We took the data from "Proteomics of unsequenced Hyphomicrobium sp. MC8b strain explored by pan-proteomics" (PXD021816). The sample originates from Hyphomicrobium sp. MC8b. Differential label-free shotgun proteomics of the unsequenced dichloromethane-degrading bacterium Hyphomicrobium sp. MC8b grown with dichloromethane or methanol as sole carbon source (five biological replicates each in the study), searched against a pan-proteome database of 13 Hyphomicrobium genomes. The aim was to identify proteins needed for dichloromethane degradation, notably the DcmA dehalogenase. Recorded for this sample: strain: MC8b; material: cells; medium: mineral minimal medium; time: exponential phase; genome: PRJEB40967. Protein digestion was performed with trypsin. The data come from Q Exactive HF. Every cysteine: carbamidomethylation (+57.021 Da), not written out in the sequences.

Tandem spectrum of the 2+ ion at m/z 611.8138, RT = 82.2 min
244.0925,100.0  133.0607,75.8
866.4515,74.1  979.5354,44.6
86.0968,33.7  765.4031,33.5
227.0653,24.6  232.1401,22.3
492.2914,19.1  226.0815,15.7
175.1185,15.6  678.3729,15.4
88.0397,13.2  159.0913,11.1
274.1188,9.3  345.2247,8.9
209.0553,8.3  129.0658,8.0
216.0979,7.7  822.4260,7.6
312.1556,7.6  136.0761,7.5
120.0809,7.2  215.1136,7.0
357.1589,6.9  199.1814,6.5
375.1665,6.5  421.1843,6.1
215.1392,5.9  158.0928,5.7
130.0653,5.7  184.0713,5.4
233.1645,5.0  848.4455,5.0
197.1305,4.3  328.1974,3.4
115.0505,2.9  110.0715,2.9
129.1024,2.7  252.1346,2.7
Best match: DQITSWFIGR - 99%
Molecular formula: C56H83N15O16
Error: -1.0 ppm
Matched intensity: 76%
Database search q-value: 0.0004
Precursor neutral mass: 1221.613 Da
Annotated peaks: y1 (175.1185); y2 (232.1401); y3 (345.2247); y4 (492.2914); y5 (678.3729); y6 (765.4031); y7 (866.4515); y8 (979.5354); b2 (244.0925); y1-NH3 (158.0928); y2-NH3 (215.1136); y3-NH3 (328.1974); y7-H2O (848.4455); b2-H2O (226.0815); b2-NH3 (227.0653); a1 (88.0397); a2 (216.0979); int IT (215.1392); int SW (274.1188); int TSW (375.1665); int SWF (421.1843); Imm-L/I (86.0968); Imm-F (120.0809); Imm-W (159.0913)